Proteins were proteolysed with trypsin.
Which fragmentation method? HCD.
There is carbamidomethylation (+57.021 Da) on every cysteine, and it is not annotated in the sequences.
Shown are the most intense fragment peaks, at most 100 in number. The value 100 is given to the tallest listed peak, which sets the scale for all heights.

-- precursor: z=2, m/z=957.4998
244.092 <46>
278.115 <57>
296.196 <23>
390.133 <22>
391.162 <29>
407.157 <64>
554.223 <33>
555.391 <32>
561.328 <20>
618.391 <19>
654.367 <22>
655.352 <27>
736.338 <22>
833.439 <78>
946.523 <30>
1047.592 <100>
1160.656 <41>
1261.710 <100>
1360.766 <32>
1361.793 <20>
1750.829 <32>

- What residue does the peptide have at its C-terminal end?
  That is lysine (K).

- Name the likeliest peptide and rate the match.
  YNEFVTITLGSQVDISK (prob. 99%)

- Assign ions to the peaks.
  1261.710,y12
833.439,y8
407.157,b3
278.115,b2
244.092,internal NE
1160.656,y11
554.223,b4
1360.766,y13
946.523,y9
391.162,internal NEF
736.338,b6-H2O
390.133,b3-NH3
561.328,y5

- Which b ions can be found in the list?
  b2, b3 and b4.